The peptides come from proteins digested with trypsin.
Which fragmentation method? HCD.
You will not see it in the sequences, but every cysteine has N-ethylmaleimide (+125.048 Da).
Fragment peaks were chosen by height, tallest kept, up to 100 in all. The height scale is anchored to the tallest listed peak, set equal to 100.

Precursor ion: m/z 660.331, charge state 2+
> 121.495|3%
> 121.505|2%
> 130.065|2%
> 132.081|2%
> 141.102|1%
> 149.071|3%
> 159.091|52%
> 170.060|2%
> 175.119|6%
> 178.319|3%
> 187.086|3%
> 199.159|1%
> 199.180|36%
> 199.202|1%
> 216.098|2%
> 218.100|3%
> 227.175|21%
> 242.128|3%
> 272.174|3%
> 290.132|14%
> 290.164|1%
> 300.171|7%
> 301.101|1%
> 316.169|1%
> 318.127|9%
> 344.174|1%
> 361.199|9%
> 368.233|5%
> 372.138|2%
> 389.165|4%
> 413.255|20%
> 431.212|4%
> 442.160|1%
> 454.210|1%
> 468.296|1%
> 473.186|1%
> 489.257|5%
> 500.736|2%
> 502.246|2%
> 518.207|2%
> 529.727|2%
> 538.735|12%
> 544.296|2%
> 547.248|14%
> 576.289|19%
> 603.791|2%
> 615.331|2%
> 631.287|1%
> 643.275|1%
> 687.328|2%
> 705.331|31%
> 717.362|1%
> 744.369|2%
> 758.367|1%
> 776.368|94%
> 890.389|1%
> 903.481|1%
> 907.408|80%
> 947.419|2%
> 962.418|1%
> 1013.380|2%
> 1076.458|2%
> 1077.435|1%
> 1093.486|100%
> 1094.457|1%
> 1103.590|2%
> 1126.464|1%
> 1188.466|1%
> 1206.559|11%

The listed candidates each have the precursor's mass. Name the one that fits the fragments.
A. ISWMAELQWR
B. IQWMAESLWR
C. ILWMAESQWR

Answer: C
b and y ions matched to peaks: 5 for A, 4 for B and 16 for C.

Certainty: high
Peak identities:
- Imm-W, 159.091
- y1+, 175.119
- a2+, 199.180
- int. SQ, 216.098
- b2+, 227.175
- int. LW-CO, 272.174
- int. WM-CO, 290.132
- int. LW, 300.171
- int. WM, 318.127
- y2-NH3+, 344.174
- y2+, 361.199
- int. WMA, 389.165
- b3+, 413.255
- int. LWM, 431.212
- y7++, 454.210
- y3+, 489.257
- int. LWMA, 502.246
- int. WMAE, 518.207
- y8-NH3++, 538.735
- b4+, 544.296
- y8++, 547.248
- y4+, 576.289
- y9++, 603.791
- b5+, 615.331
- y5+, 705.331
- b6+, 744.369
- y6+, 776.368
- y7-NH3+, 890.389
- y7+, 907.408
- y8-NH3+, 1076.458
- y8+, 1093.486